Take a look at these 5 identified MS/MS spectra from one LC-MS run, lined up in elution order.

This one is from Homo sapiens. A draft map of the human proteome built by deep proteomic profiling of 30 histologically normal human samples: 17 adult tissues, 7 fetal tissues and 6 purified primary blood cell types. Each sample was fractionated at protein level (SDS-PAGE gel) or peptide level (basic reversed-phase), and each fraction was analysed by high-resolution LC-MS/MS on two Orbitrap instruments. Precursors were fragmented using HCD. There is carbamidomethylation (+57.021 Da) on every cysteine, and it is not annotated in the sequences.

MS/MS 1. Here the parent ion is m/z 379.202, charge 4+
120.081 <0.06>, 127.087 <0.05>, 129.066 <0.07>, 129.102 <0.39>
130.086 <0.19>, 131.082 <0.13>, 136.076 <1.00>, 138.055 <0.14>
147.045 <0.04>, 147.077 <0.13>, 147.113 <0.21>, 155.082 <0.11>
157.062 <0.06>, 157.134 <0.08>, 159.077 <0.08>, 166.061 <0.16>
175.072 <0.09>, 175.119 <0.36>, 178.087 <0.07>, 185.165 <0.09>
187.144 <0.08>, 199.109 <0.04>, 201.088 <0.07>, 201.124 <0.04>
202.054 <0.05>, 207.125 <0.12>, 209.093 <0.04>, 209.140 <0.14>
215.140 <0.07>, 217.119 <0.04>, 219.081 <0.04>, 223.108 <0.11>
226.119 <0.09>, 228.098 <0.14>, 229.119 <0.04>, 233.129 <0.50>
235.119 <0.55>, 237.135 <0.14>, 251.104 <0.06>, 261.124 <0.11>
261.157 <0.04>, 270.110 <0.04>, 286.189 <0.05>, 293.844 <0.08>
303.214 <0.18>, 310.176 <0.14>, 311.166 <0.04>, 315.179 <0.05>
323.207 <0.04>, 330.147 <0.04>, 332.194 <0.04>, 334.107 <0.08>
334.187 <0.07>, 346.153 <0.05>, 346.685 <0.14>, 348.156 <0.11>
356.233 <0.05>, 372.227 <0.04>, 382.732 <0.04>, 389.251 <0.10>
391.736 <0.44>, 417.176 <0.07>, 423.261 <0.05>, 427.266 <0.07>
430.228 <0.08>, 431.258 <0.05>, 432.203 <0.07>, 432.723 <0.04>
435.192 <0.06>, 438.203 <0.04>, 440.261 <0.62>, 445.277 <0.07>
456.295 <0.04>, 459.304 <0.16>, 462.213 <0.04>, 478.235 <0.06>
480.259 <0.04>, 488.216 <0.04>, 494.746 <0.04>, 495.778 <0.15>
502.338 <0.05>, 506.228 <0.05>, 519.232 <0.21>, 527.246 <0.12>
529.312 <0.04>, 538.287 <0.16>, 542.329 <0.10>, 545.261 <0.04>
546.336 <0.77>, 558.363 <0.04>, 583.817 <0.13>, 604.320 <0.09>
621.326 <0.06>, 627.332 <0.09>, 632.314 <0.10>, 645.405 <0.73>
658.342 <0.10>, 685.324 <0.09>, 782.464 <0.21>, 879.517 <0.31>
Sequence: PYSSAEPHVSGVKR, probability 0.90
Peak annotations:
internal SA-CO: 131.082
imm Y: 136.076
internal SS-CO: 147.077
internal SS-H2O: 157.062
internal SA: 159.077
internal SS: 175.072
y1: 175.119
internal AE: 201.088
internal PH-CO: 207.125
internal HV-CO: 209.140
internal YS-CO: 223.108
a2: 233.129
internal PH: 235.119
internal HV: 237.135
internal YS: 251.104
b2: 261.124
y2-NH3: 286.189
y8+++: 293.844
y2: 303.214
y6++: 323.207
b3-H2O: 330.147
internal PHV: 334.187
b3: 348.156
internal SGVK: 372.227
y7-H2O++: 382.732
y7++: 391.736
b4-H2O: 417.176
y8-H2O++: 431.258
b4: 435.192
y8++: 440.261
y4: 459.304
b5-H2O: 488.216
y9-H2O++: 495.778
b5: 506.228
y5-NH3: 529.312
y5: 546.336
y11++: 583.817
y12++: 627.332
y6: 645.405
y7: 782.464
y8: 879.517

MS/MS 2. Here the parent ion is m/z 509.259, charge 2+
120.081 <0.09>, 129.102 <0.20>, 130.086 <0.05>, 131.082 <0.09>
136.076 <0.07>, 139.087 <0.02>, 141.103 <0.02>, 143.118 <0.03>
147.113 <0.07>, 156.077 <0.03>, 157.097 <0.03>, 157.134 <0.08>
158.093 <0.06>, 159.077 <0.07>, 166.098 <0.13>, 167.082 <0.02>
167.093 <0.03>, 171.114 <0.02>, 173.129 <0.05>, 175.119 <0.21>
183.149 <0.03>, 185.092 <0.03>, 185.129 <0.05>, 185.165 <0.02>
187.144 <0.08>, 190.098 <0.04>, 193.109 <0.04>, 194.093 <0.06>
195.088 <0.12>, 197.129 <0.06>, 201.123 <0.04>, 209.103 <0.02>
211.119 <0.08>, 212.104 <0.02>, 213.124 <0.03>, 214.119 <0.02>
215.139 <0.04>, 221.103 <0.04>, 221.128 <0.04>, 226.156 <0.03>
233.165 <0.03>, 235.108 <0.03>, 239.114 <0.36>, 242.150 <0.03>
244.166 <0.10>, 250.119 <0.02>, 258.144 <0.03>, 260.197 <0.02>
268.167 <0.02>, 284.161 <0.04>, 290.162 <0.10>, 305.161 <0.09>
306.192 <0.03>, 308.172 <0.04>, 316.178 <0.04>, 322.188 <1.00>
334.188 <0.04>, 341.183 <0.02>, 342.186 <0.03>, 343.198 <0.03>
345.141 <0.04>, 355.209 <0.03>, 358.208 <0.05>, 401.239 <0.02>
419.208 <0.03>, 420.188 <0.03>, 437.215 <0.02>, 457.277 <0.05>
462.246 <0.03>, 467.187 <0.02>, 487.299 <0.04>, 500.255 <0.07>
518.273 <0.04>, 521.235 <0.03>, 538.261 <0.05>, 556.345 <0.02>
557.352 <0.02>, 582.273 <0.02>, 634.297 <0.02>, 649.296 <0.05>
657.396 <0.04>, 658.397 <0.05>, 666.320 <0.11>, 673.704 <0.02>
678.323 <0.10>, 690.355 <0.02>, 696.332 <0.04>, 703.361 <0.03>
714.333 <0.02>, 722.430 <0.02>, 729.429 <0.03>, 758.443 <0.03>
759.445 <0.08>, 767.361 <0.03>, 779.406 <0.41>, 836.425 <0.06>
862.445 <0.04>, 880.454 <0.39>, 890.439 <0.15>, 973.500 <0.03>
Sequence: HTLQTDFR, probability 0.99
Peak annotations:
imm F: 120.081
y1-NH3: 158.093
y1: 175.119
internal TL-CO: 187.144
internal TL-H2O: 197.129
a2: 211.119
internal TL: 215.139
b2-H2O: 221.103
b2: 239.114
internal LQ: 242.150
y2-NH3: 305.161
y2: 322.188
b3-H2O: 334.188
internal TLQ: 343.198
internal QTD: 345.141
y3-H2O: 419.208
y3-NH3: 420.188
y3: 437.215
b4-H2O: 462.246
precursor-H2O++: 500.255
y4-NH3: 521.235
y4: 538.261
y5-NH3: 649.296
y5: 666.320
b6-H2O: 678.323
b6: 696.332
y6: 779.406
y7-H2O: 862.445
y7: 880.454

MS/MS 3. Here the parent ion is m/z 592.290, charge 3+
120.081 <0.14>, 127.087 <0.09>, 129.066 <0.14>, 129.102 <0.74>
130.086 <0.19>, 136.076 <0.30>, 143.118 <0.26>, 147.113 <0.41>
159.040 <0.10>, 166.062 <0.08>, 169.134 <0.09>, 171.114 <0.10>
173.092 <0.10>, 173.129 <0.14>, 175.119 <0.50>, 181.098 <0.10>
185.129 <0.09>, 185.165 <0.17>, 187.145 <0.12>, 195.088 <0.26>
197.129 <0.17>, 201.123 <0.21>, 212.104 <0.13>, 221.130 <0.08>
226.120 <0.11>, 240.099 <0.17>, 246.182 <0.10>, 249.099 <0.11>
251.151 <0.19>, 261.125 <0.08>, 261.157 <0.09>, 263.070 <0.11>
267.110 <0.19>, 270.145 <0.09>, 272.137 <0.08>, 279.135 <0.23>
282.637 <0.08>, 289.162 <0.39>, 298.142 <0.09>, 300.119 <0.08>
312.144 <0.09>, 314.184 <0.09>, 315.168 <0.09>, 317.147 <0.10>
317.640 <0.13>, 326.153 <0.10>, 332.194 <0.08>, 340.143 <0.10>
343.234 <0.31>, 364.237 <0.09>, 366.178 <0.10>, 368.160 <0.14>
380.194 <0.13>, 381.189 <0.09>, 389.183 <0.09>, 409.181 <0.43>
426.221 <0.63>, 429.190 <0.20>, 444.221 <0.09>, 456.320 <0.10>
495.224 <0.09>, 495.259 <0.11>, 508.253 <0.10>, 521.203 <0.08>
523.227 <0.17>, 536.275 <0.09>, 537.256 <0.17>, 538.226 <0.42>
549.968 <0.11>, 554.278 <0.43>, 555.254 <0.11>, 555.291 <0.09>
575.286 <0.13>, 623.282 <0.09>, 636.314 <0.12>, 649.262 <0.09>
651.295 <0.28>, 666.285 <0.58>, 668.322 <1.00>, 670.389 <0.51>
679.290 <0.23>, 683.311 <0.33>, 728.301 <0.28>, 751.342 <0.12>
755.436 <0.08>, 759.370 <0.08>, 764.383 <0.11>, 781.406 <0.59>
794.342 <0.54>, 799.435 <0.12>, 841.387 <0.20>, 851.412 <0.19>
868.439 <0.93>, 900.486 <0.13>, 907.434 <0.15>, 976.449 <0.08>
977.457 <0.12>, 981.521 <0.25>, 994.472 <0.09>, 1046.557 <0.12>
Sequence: [+43.0058]-DLHEQQLSLNQHNR, probability 0.99
Peak annotations:
b1: 159.040
internal LS-CO: 173.129
y1: 175.119
internal LS: 201.123
internal HE-H2O: 249.099
internal LH: 251.151
internal HE: 267.110
y2-NH3: 272.137
y2: 289.162
internal SLN: 315.168
y5-NH3++: 326.153
internal LHE: 380.194
a3: 381.189
b3: 409.181
y3: 426.221
internal LHEQ: 508.253
internal HEQQ: 523.227
y4-NH3: 537.256
b4: 538.226
y4: 554.278
y9++: 555.291
b5-NH3: 649.262
y5-NH3: 651.295
b5: 666.285
y5: 668.322
y6-NH3: 764.383
y6: 781.406
b6: 794.342
y7-NH3: 851.412
y7: 868.439
b7: 907.434
b8-H2O: 976.449
y8: 981.521

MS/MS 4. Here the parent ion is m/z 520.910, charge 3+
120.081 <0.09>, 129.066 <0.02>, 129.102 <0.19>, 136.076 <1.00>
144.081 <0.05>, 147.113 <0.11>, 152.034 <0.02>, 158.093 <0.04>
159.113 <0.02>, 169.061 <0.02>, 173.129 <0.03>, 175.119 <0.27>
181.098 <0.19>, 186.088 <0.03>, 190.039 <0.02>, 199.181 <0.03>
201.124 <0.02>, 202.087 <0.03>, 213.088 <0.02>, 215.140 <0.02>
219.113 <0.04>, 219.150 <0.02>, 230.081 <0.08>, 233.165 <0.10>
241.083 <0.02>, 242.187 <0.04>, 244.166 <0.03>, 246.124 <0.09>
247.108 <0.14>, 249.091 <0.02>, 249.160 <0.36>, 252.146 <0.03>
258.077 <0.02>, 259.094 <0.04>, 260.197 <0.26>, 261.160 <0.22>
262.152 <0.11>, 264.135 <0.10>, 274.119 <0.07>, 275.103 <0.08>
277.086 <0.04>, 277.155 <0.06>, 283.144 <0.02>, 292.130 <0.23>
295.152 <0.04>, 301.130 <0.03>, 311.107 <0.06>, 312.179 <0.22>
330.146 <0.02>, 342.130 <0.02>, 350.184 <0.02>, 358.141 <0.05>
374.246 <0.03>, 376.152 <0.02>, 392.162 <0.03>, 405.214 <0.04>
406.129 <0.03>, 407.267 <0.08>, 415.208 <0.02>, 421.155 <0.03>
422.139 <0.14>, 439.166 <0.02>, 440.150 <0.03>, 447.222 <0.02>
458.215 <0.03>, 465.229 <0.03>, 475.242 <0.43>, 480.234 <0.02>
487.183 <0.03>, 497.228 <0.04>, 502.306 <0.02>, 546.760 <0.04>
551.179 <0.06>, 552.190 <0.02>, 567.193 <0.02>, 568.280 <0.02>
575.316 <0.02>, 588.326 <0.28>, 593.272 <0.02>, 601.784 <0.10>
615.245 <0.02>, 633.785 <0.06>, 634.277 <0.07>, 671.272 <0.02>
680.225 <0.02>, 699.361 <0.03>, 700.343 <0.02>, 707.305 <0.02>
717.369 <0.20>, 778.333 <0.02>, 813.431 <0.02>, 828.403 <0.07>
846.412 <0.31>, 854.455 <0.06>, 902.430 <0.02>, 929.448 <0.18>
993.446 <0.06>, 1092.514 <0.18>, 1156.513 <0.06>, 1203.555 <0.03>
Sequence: IYQYM[+15.9949]EEIYHR, probability 0.99
Peak annotations:
imm Y: 136.076
y1-NH3: 158.093
y1: 175.119
internal EE-H2O: 241.083
internal M[+15.9949]E-CO: 249.091
a2: 249.160
internal EE: 259.094
internal YQ-CO: 264.135
internal M[+15.9949]E: 277.086
b2: 277.155
internal YQ: 292.130
y2-NH3: 295.152
internal YH: 301.130
internal YM[+15.9949]: 311.107
y2: 312.179
y5-H2O++: 350.184
b3: 405.214
internal M[+15.9949]EE: 406.129
internal YM[+15.9949]E-H2O: 422.139
internal QYM[+15.9949]: 439.166
internal YM[+15.9949]E: 440.150
y3-NH3: 458.215
y7-CH4SO++: 465.229
y3: 475.242
y7++: 497.228
b4: 568.280
y4: 588.326
y9-H2O++: 633.785
y9-NH3++: 634.277
y5-H2O: 699.361
y5-NH3: 700.343
y5: 717.369
y6-H2O: 828.403
y6: 846.412
y7-CH4SO: 929.448
y7: 993.446
y8-CH4SO: 1092.514
y8: 1156.513

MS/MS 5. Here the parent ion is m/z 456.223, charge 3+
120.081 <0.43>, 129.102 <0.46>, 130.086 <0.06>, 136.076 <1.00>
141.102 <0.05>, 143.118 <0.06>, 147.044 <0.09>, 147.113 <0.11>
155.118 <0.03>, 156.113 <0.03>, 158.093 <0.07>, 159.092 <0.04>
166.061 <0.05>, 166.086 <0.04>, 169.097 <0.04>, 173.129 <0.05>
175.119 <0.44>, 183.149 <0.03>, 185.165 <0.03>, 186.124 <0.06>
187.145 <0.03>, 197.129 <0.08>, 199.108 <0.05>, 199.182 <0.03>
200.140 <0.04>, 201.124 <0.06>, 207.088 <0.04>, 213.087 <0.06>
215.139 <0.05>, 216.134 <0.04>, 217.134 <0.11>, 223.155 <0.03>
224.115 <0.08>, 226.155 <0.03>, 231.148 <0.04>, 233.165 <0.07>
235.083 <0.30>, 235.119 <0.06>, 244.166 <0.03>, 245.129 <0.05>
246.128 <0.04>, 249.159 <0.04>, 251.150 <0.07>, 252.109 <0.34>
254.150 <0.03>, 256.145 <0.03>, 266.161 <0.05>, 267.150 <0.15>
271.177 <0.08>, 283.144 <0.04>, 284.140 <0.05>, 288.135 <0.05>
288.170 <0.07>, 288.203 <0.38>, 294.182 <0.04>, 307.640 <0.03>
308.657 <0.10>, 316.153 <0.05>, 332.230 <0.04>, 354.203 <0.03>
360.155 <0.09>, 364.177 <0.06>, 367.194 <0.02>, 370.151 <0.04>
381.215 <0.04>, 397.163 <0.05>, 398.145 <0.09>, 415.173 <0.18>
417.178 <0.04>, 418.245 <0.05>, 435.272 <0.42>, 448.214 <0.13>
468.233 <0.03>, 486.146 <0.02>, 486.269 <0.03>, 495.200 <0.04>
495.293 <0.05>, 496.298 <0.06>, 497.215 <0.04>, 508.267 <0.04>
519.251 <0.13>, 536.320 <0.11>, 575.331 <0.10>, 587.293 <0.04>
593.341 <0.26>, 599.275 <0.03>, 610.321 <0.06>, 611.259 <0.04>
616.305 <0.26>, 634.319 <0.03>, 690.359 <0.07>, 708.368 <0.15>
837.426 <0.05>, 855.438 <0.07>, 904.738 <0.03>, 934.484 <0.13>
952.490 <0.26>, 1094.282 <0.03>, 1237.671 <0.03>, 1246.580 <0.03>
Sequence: YNHPFDGTFIR, probability 0.99
Peak annotations:
imm F: 120.081
imm Y: 136.076
y1-NH3: 158.093
y1: 175.119
internal PF-CO: 217.134
internal NH-CO: 224.115
internal HP: 235.119
internal PF: 245.129
internal NH: 252.109
y2-NH3: 271.177
y5-H2O++: 288.170
y2: 288.203
internal PFD: 360.155
b3-H2O: 397.163
b3-NH3: 398.145
b3: 415.173
internal PFDG: 417.178
y3-NH3: 418.245
y3: 435.272
y8-NH3++: 468.233
b4-NH3: 495.200
internal HPFD: 497.215
y4: 536.320
y5-H2O: 575.331
y5: 593.341
y6-H2O: 690.359
y6: 708.368
y7-H2O: 837.426
y7: 855.438
y8-H2O: 934.484
y8: 952.490